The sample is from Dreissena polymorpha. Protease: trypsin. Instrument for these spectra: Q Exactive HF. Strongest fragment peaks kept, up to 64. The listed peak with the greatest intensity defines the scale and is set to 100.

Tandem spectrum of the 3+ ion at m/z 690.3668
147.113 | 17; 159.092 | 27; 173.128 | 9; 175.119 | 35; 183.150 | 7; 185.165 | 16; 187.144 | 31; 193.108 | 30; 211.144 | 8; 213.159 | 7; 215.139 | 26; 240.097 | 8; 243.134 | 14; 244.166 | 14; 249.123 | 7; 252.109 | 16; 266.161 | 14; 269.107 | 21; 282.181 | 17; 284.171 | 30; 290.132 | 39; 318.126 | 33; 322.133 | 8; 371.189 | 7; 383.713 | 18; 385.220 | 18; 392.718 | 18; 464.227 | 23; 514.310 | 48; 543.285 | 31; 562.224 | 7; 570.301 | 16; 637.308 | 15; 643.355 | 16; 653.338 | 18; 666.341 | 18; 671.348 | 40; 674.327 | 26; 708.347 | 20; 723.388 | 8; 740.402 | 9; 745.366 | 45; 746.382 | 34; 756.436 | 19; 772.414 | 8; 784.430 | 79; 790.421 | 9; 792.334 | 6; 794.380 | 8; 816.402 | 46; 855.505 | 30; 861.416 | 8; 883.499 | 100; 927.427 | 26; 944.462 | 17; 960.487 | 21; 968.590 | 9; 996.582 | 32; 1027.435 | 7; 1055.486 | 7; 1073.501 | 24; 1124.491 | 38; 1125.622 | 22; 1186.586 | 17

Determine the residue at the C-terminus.
That is lysine (K).

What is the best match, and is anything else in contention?
GRNIETIVLEQAAMSATHK
Confidence: high, 99%

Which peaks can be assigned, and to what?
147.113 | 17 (y1); 159.092 | 27 (unassigned); 173.128 | 9 (unassigned); 175.119 | 35 (unassigned); 183.150 | 7 (unassigned); 185.165 | 16 (int. IV-28); 187.144 | 31 (int. TI-28); 193.108 | 30 (unassigned); 211.144 | 8 (unassigned); 213.159 | 7 (int. IV); 215.139 | 26 (int. TI); 240.097 | 8 (unassigned); 243.134 | 14 (int. IE); 244.166 | 14 (unassigned); 249.123 | 7 (unassigned); 252.109 | 16 (unassigned); 266.161 | 14 (y2-18); 269.107 | 21 (unassigned); 282.181 | 17 (unassigned); 284.171 | 30 (y2); 290.132 | 39 (unassigned); 318.126 | 33 (unassigned); 322.133 | 8 (unassigned); 371.189 | 7 (int. LEQ); 383.713 | 18 (b7-18^2); 385.220 | 18 (y3); 392.718 | 18 (b7^2); 464.227 | 23 (unassigned); 514.310 | 48 (unassigned); 543.285 | 31 (y5); 562.224 | 7 (unassigned); 570.301 | 16 (b5); 637.308 | 15 (unassigned); 643.355 | 16 (a6); 653.338 | 18 (b6-18); 666.341 | 18 (unassigned); 671.348 | 40 (b6); 674.327 | 26 (y6); 708.347 | 20 (unassigned); 723.388 | 8 (unassigned); 740.402 | 9 (unassigned); 745.366 | 45 (y7); 746.382 | 34 (unassigned); 756.436 | 19 (a7); 772.414 | 8 (unassigned); 784.430 | 79 (b7); 790.421 | 9 (unassigned); 792.334 | 6 (unassigned); 794.380 | 8 (unassigned); 816.402 | 46 (y8); 855.505 | 30 (a8); 861.416 | 8 (unassigned); 883.499 | 100 (b8); 927.427 | 26 (y9-17); 944.462 | 17 (y9); 960.487 | 21 (unassigned); 968.590 | 9 (a9); 996.582 | 32 (b9); 1027.435 | 7 (unassigned); 1055.486 | 7 (y10-18); 1073.501 | 24 (y10); 1124.491 | 38 (unassigned); 1125.622 | 22 (b10); 1186.586 | 17 (y11)

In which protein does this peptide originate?
Actin-modulator (DPMN_004108, A0A9D4RVD9), residues 283 to 301.

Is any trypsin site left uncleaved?
Missed cleavages: 1; C-terminal to R2.